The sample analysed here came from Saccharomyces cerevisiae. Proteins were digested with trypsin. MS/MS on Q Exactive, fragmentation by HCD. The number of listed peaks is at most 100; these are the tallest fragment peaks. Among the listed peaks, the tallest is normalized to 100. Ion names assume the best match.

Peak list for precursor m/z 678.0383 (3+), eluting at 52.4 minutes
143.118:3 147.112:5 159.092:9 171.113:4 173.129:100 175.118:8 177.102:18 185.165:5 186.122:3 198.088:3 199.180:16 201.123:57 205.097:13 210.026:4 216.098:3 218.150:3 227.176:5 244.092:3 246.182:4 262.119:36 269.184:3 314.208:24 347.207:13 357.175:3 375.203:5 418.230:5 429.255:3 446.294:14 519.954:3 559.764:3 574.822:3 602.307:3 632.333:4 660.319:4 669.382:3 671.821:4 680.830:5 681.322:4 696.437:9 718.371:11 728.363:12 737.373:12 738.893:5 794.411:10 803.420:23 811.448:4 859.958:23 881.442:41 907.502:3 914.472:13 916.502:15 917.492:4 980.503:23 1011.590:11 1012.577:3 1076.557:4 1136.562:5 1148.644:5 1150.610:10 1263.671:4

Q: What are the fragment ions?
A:
- y1, 147.112
- y2, 246.182
- y4, 446.294
- y6, 696.437
- y9, 1011.590
- y10, 1148.644
- y10(2+), 574.822
- y11, 1263.671
- y11(2+), 632.333
- y13(2+), 738.893
- y14(2+), 803.420
- y15(2+), 859.958
- y16(2+), 916.502
- b2, 201.123
- b3, 314.208
- y14-H2O(2+), 794.411
- y16-H2O(2+), 907.502
- b12-NH3(2+), 660.319
- a2, 173.129
- int. LL-CO, 199.180
- int. EN-CO, 216.098
- int. LL, 227.176
- int. EN, 244.092
- int. IEN, 357.175

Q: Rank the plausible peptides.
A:
1) SLLIENVDHSIDLHSIVK (0.99)

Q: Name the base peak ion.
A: The signal at m/z 173.129 corresponds to a2, namely the first 2 residues (SL), charge 1+, minus CO.

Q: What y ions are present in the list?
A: y1, y2, y4, y6, y9, y10, y11, y13, y14, y15 and y16.

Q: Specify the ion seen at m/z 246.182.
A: What appears at m/z 246.182 is y2, namely the last 2 residues (VK), charge 1+.

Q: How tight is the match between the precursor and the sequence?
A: Taking 678.0406 as the calculated m/z, the error equals -3.4 ppm.